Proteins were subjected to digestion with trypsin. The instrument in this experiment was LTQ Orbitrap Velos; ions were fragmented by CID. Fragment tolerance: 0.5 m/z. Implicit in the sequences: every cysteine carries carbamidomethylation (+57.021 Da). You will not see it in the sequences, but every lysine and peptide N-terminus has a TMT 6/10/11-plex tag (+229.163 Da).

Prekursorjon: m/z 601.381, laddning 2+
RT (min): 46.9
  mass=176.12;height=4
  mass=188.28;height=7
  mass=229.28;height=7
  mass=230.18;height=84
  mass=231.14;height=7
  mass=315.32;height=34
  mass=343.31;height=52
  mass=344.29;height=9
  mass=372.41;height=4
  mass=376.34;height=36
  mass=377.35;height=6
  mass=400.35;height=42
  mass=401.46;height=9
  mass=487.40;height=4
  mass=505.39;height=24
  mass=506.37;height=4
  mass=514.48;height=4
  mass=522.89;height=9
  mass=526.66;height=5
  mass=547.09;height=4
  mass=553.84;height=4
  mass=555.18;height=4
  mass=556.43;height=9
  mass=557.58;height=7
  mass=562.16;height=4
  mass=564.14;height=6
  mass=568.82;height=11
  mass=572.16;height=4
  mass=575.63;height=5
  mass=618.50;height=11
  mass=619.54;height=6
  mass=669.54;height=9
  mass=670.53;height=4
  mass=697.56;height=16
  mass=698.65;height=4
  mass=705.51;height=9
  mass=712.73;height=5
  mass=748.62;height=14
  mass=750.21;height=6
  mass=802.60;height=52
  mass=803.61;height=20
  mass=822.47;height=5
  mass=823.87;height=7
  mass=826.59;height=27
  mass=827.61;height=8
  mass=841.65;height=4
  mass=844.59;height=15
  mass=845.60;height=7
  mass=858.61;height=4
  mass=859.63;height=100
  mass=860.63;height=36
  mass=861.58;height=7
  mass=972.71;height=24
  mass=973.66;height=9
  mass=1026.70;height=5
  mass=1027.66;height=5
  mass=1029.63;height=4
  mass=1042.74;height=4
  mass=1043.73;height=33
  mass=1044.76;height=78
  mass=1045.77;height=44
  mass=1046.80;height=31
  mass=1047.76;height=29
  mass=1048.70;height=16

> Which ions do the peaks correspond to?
[(859.63, "y(6)"), (802.60, "y(5)"), (343.31, "b(1)"), (400.35, "b(2)"), (376.34, "y(1)"), (860.63, "y(6) 13C"), (315.32, "a(1)"), (826.59, "b(6)"), (505.39, "y(2)"), (803.61, "y(5) 13C"), (697.56, "b(5)"), (618.50, "y(3)"), (556.43, "a(4)"), (669.54, "a(5)"), (401.46, "b(2) 13C"), (705.51, "y(4)"), (827.61, "b(6) 13C"), (377.35, "y(1) 13C"), (506.37, "y(2) 13C"), (487.40, "y(2)-H2O"), (698.65, "b(5) 13C"), (841.65, "y(6)-H2O"), (372.41, "a(2)")]

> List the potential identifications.
- LGPSLEK, probability 99%

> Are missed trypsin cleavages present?
No site was missed.

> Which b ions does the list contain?
b1, b2, b5 and b6.

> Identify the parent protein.
Uncharacterized protein (PCAL00307_LOCUS713, A0A7S3ZJU2), residues 78 to 84.